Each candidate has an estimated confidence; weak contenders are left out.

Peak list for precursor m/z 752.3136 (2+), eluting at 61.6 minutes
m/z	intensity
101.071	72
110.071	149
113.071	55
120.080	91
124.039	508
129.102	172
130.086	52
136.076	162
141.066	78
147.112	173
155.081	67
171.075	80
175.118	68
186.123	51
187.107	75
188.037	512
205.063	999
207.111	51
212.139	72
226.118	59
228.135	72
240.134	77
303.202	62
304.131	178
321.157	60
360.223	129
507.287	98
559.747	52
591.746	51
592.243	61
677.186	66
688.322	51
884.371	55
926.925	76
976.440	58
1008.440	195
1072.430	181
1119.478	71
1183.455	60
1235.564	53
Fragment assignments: 147.11 -> y1; 303.20 -> y3; 360.22 -> y4; 507.29 -> y5; 884.37 -> y8; 1072.43 -> y10; 205.06 -> b2; 304.13 -> b3; 129.10 -> y1-H2O; 130.09 -> y1-NH3; 1008.44 -> y10-CH4SO; 1183.46 -> y11-NH3; 591.75 -> y11-H2O 2+; 592.24 -> y11-NH3 2+; 1235.56 -> y12-CH4SO; 141.07 -> b2-CH4SO; 240.13 -> b3-CH4SO; 228.14 -> int. VQ; 101.07 -> imm(Q); 120.08 -> imm(F)
Rank 1: GM[+15.9949]VQGMDDM[+15.9949]FGGVK
Confidence: very likely
Alternative assignments: GM[+15.9949]VQGM[+15.9949]DDMFGGVK [long shot]
Same sequence; the site is what is uncertain.
Monoisotopic mass: 1502.6204 Da | Precursor error: -5.1 ppm | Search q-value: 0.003 | Precursor neutral mass: 1502.613 Da | Order not shown by the fragments: G1-M2, G5-M6, D7-M9, G12-V13

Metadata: The protein sample was treated with trypsin for digestion. Measured on Q Exactive (HCD).